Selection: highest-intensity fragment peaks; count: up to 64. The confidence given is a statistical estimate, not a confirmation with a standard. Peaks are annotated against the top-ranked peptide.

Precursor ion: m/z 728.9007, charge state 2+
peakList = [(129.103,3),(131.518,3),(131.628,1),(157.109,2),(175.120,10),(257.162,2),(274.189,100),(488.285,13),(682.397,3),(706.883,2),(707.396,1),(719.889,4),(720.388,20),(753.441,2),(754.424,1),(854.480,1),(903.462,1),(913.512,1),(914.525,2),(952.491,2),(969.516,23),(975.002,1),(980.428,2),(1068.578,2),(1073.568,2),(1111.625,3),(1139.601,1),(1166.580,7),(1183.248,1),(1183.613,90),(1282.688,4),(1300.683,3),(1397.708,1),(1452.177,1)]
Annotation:
- y1, 175.120
- y2, 274.189
- y4, 488.285
- y8, 903.462
- y10, 1073.568
- y12, 1300.683
- b6, 682.397
- b7, 753.441
- b8, 854.480
- b9, 969.516
- b10, 1068.578
- b11, 1183.613
- b12, 1282.688
- y1-H2O, 157.109
- y2-NH3, 257.162
- b9-NH3, 952.491
- b11-NH3, 1166.580
- precursor-H2O++, 719.889
- precursor-NH3++, 720.388
Sequence: RVQGIQATDVDVR, probability 99%
Chemical formula: C60H105N21O21
Calculated monoisotopic mass: 1455.7794 Da
Mass error: +5.1 ppm
Intensity explained: 92%
Precursor neutral mass: 1455.787 Da
Order not fixed by the main ion series: V2-Q3, G4-I5

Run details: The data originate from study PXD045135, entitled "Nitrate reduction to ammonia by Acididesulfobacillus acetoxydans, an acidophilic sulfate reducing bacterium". The analysed material came from Acididesulfobacillus acetoxydans. Sample conditions: strain: DSM 29876; material: cells; medium: anoxic basal medium with glycerol and yeast extract; time: mid-exponential phase; treatment: nitrate as electron acceptor (20 mM nitrate). The enzyme used for digestion was trypsin. Mass spectrometer Orbitrap Exploris 480, fragmentation HCD.